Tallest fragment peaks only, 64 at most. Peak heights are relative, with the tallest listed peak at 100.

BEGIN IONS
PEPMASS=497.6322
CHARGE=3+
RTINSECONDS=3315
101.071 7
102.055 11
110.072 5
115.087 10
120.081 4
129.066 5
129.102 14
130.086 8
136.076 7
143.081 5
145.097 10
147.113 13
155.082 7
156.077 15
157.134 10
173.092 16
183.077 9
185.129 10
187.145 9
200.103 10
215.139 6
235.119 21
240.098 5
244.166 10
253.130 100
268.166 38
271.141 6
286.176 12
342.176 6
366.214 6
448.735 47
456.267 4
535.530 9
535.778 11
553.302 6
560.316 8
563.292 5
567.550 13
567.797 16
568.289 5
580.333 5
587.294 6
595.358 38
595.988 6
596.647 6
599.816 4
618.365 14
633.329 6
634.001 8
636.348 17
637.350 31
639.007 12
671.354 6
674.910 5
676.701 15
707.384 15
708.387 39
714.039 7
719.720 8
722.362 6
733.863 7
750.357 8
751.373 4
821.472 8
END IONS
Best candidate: AALSGLLHRTNIPK [90%]
Mods: none
Chemical formula: C66H115N21O18
Calculated monoisotopic mass: 1489.8729 Da
Backbone bonds with an ion: 4 of 13
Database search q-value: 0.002
Protein: Trifunctional enzyme subunit beta, mitochondrial (Hadhb, Q99JY0)
Location: 83-96
Species: Mus musculus
Observed mass: 1489.875 Da
Residues the ladder does not order: S4-I12
Assignments: 110.072 [imm(H)], 115.087 [a2], 129.102 [y1-H2O], 130.086 [y1-NH3], 143.081 [b2], 147.113 [y1], 244.166 [y2], 618.365 [y11(2+)], 674.910 [y12(2+)]

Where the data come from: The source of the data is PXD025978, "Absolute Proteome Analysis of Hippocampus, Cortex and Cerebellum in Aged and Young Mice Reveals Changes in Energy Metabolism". Taxon: Mus musculus. Recorded for this sample: strain: C57BL/10J; extract: SDS lysate, MED FASP LysC and trypsin digest. Protease used: trypsin. Instrument: Q Exactive HF; fragmentation: HCD.